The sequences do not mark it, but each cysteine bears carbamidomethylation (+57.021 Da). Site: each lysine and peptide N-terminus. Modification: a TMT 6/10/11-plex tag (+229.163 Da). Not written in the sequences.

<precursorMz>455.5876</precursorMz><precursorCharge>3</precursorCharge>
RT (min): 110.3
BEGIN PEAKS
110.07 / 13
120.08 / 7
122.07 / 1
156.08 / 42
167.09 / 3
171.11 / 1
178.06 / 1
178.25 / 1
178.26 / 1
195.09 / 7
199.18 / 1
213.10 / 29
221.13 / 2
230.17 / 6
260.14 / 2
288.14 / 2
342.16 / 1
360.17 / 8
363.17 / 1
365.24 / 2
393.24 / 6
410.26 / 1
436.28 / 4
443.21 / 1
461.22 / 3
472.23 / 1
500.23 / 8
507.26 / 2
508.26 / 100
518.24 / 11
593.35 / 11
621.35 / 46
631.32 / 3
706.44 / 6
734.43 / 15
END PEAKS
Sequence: YDLLIGTFGH [0.99]
Modifications: only the fixed ones
Calculated monoisotopic mass: 1363.7339 Da
Precursor mass error: +5.2 ppm
Share of listed intensity explained: 93%
Backbone bonds with an ion: 9 of 9
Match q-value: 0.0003
Source protein: FAD linked oxidase domain protein (Dhaf_4518, B8FWM1)
Location: 364-373
Measured neutral mass: 1363.741 Da
Termini: one end was not made by the enzyme
Residues the ladder does not order: none
Annotated peaks:
* 110.07 = imm. H
* 120.08 = imm. F
* 156.08 = y(1)
* 171.11 = IG internal
* 195.09 = y(2)-H2O
* 213.10 = y(2)
* 230.17 = intact tag
* 342.16 = y(3)-H2O
* 360.17 = y(3)
* 363.17 = GTFG internal
* 365.24 = a(1)
* 393.24 = b(1)
* 443.21 = y(4)-H2O
* 461.22 = y(4)
* 500.23 = y(5)-H2O
* 508.26 = b(2)
* 518.24 = y(5)
* 593.35 = a(3)
* 621.35 = b(3)
* 631.32 = y(6)
* 706.44 = a(4)
* 734.43 = b(4)

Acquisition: The specimen is from Desulfitobacterium hafniense DCB-2. Experimental condition: strain: DCB-2; material: cells; extract: OFF-Gel peptide fraction; fraction: 05. Digested with trypsin. Instrument: Orbitrap Fusion Lumos, HCD.